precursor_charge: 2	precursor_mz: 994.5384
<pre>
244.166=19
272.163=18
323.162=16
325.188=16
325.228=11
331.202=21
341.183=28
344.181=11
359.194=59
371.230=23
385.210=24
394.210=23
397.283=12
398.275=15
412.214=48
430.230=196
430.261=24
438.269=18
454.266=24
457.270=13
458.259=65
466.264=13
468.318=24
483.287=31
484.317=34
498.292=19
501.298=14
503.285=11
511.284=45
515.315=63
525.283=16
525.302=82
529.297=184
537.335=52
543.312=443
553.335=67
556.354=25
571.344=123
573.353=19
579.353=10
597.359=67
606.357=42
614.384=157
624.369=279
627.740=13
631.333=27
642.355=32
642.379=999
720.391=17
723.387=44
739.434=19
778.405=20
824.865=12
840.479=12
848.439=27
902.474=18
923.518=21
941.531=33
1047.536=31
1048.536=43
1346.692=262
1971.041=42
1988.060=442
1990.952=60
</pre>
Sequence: LASSALVPTTPTAFQNELK
Assignment confidence: very high, 99%
Other candidates: none
Modified residues: none
Formula: C89H146N22O29
Error: -0.2 ppm
Intensity explained: 72%
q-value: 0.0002
Protein match: Uncharacterized protein (Amuc_1100, B2UR41)
Residues: 90-108
Neutral mass: 1987.062 Da
Termini: one end was not made by the enzyme
Order not shown by the fragments: L1-A2, P11-A13, N16-K19
Peaks accounted for: {"244.166": "a3", "272.163": "b3", "341.183": "b4-H2O", "359.194": "b4", "371.230": "y3-H2O", "412.214": "b5-H2O", "430.230": "b5", "503.285": "y4", "515.315": "a6", "525.302": "b6-H2O", "543.312": "b6", "614.384": "a7", "624.369": "b7-H2O", "631.333": "y5", "642.379": "b7", "723.387": "y13++", "739.434": "b8", "778.405": "y6", "840.479": "b9", "902.474": "y17++", "923.518": "b10-H2O", "941.531": "b10", "1047.536": "y9", "1346.692": "y12", "1988.060": "precursor"}

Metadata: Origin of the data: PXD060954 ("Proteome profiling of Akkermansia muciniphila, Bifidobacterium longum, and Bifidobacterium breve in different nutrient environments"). Material from Akkermansia muciniphila ATCC BAA-835 was analysed. The sample: strain: ATCC BAA-835; treatment: monoculture; medium: BHI base medium; material: cell pellet; time: 24 h. The peptides result from digestion with trypsin. MS/MS acquired on timsTOF Pro.